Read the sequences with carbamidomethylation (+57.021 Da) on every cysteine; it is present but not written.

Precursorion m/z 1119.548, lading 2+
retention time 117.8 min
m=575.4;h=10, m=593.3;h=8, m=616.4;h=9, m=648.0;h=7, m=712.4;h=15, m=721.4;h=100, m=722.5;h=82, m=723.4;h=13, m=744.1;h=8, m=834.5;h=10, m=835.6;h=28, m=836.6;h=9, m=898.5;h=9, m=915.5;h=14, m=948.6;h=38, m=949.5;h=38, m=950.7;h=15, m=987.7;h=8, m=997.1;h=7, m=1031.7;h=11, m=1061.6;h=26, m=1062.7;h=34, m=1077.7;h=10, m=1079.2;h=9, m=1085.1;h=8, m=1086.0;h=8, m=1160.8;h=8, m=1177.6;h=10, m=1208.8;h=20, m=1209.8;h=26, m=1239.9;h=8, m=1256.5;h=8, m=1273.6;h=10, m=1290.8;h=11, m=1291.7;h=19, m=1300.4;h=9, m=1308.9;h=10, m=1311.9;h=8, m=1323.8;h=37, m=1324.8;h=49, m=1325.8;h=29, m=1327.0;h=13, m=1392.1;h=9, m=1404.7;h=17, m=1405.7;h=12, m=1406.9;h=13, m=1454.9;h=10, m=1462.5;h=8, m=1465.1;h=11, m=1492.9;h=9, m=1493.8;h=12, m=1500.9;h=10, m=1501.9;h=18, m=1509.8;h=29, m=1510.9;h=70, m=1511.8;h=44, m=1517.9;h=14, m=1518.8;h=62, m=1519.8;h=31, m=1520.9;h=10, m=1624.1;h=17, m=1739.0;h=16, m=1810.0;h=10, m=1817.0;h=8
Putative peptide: LDSNADIWDFLNLPSNFEK
Chance of being right: 90%
Modifications: none | Monoisotopic mass: 2237.0641 Da | Intensity explained: 32% | Cleavages seen: 8 of 18 | Protein match: DUF31 domain-containing protein (mhp244, Q601F8) | Location: 249-267 | Neutral mass: 2237.081 Da | Residues the ladder does not order: L1-D6, P14-K19
Peak assignments:
721.4 → y_6
948.6 → y_8
1323.8 → y_11
1509.8 → y_12
1061.6 → y_9
1208.8 → y_10
1404.7 → b_12
712.4 → b_7-NH3
1517.9 → b_13
915.5 → b_8
1405.7 → b_12 M+1
1290.8 → b_11
1273.6 → b_11-NH3
834.5 → y_7
1500.9 → b_13-NH3
1177.6 → b_10
616.4 → b_6
1492.9 → y_12-NH3
898.5 → b_8-NH3

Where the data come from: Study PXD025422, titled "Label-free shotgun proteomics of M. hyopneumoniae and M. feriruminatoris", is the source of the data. Organisms in this study: Mesomycoplasma hyopneumoniae 232 and Mycoplasma feriruminatoris. Conditions of this sample: strain: 232; material: cells; medium: Hayflick medium without glucose with 0.5% sodium pyruvate; time: 48 h growth. Proteolytic enzyme: trypsin. The measurements used LTQ Orbitrap Velos as the mass spectrometer and CID for fragmentation. Expect fragment mass errors of up to 0.5 m/z.